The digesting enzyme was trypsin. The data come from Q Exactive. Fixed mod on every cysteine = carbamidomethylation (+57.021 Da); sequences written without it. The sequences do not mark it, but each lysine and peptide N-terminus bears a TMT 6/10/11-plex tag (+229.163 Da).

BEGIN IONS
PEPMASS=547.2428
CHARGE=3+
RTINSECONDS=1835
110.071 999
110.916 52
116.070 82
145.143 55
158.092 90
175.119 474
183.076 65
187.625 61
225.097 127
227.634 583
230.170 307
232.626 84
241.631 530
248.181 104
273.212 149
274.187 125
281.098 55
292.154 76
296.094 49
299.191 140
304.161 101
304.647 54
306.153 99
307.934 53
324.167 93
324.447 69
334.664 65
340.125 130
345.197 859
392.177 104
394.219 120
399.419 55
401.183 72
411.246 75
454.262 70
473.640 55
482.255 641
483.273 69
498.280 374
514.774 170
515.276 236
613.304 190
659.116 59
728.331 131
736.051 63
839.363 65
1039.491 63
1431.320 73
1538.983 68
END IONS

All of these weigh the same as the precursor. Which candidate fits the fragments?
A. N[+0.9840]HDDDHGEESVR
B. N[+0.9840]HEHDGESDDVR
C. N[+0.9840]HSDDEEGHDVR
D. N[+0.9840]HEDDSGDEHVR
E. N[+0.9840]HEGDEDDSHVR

E (N[+0.9840]HEGDEDDSHVR). b and y ions matched in the spectrum: 5 for A, 6 for B, 6 for C, 7 for D and 12 for E.

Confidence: confident
Fragment assignments:
m/z 110.071: H immonium
m/z 158.092: y(1)-NH3
m/z 175.119: y(1)
m/z 225.097: int(SH)
m/z 230.170: cleaved tag
m/z 232.626: b(2)-H2O++
m/z 241.631: b(2)++
m/z 274.187: y(2)
m/z 306.153: b(3)++
m/z 324.167: int(SHV)
m/z 334.664: b(4)++
m/z 340.125: int(DSH)
m/z 345.197: b(1)
m/z 392.177: b(5)++
m/z 394.219: y(3)-NH3
m/z 411.246: y(3)
m/z 454.262: a(2)
m/z 482.255: b(2)
m/z 498.280: y(4)
m/z 613.304: y(5)
m/z 728.331: y(6)
m/z 839.363: y(7)-H2O